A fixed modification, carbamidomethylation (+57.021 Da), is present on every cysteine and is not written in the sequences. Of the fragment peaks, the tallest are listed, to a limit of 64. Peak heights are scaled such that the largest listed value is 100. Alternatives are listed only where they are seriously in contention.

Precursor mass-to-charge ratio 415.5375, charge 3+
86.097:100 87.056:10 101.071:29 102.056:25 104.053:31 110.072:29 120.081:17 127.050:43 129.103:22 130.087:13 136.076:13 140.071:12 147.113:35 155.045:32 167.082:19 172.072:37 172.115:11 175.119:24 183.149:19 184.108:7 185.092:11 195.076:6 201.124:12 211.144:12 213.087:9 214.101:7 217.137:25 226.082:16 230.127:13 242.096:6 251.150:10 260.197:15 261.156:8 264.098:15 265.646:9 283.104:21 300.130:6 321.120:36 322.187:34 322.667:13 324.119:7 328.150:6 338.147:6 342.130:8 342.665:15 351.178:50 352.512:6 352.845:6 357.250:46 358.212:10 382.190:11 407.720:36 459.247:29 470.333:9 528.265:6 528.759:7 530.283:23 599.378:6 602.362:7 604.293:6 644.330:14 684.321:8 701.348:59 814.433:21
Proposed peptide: GNQMLGNAHFR, probability 0.99
Modifications: none
Formula: C52H81N19O15S
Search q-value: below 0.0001
Precursor neutral mass: 1243.591 Da
Peak annotations:
ion	m/z
Imm-L/I	86.097
y6	701.348
y6^2+	351.178
b2	172.072
y7^2+	407.720
y2	322.187
b2-NH3	155.045
Imm-M	104.053
Imm-Q	101.071
Imm-H	110.072
y3	459.247
y1	175.119
y4	530.283
b3-NH3	283.104
y7	814.433
Imm-F	120.081
y6-NH3^2+	342.665
y5	644.330
y3^2+	230.127
y5^2+	322.667
Imm-N	87.056
y4^2+	265.646
y6-NH3	684.321
y9-NH3^2+	528.759
b3	300.130

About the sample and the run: Proteolytic enzyme: trypsin. The fragmentation method was HCD.